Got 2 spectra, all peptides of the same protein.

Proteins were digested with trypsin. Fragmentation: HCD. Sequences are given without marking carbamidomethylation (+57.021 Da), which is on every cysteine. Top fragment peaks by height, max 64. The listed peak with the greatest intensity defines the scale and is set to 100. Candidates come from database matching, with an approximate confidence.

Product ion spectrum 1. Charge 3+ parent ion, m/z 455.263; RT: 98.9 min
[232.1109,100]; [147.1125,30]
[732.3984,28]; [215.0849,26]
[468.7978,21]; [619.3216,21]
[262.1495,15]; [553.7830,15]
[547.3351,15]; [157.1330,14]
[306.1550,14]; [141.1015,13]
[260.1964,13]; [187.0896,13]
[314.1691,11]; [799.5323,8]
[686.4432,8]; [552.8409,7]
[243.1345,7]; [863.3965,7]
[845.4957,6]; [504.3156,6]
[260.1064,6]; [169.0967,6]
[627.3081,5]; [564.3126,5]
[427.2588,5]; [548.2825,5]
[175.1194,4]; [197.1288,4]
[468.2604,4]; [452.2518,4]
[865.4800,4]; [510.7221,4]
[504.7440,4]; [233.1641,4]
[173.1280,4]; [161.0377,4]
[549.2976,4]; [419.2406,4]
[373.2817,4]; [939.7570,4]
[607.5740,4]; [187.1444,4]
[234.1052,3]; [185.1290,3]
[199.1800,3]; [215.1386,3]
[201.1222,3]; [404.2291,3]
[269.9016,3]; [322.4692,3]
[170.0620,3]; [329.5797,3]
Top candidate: CVPAHLEALILK
Estimated confidence: 99%
Fragment assignments: {"y(1)": 147.1125, "y(3)²⁺": 187.1444, "a(2)": 232.1109, "b(2)": 260.1064, "y(2)": 260.1964, "internal PAH": 306.1550, "internal LEA": 314.1691, "y(3)": 373.2817, "internal PAHL": 419.2406, "y(8)²⁺": 468.7978, "y(9)²⁺": 504.3156, "internal PAHLE": 548.2825, "y(10)²⁺": 552.8409, "internal PAHLEA": 619.3216, "y(6)": 686.4432, "y(7)": 799.5323}

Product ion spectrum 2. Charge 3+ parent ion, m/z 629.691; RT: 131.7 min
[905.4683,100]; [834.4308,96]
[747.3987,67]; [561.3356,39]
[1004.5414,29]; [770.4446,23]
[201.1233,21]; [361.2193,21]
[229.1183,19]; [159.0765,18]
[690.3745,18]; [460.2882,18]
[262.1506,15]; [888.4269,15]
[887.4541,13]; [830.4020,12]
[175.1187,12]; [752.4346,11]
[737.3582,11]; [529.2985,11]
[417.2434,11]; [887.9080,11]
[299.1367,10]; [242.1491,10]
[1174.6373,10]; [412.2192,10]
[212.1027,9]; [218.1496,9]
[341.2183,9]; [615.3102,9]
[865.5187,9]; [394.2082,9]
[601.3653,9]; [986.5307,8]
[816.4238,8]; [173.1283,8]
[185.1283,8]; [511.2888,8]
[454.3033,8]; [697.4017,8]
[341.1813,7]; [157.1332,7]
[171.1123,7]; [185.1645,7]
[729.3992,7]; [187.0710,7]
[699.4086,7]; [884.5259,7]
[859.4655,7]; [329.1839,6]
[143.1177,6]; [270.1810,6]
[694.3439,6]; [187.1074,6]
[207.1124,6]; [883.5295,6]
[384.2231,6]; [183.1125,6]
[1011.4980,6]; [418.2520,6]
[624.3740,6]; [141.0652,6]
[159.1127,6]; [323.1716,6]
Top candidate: ASASLVLAGLVASGETVVSR
Estimated confidence: 99%
Fragment assignments: {"b(2)-H2O": 141.0652, "internal GL-CO": 143.1177, "internal LA-CO": 157.1332, "b(2)": 159.0765, "internal VS-CO": 159.1127, "internal GL": 171.1123, "internal SL-CO": 173.1283, "y(1)": 175.1187, "internal SL-H2O": 183.1125, "internal LA": 185.1283, "internal GE": 187.0710, "internal VS": 187.1074, "internal SL": 201.1233, "b(3)-H2O": 212.1027, "internal LAG": 242.1491, "y(2)": 262.1506, "internal GLV": 270.1810, "b(4)-H2O": 299.1367, "internal VLAG": 341.2183, "y(3)": 361.2193, "b(5)-H2O": 412.2192, "y(4)": 460.2882, "b(6)-H2O": 511.2888, "b(6)": 529.2985, "y(5)": 561.3356, "b(7)-H2O": 624.3740, "y(6)": 690.3745, "y(7)": 747.3987, "b(9)-H2O": 752.4346, "b(9)": 770.4446, "y(8)-H2O": 816.4238, "y(8)": 834.4308, "b(10)-H2O": 865.5187, "b(10)": 883.5295, "y(9)-H2O": 887.4541, "y(9)": 905.4683, "y(10)-H2O": 986.5307, "y(10)": 1004.5414, "y(12)": 1174.6373}

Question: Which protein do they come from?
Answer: UDP-N-acetylglucosamine 1-carboxyvinyltransferase (murA, Q6MRK7, Bdellovibrio bacteriovorus).

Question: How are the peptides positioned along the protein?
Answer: CVPAHLEALILK (251-262), ASASLVLAGLVASGETVVSR (369-388).

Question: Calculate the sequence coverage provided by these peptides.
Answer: covered=32; length=414 residues; coverage=8%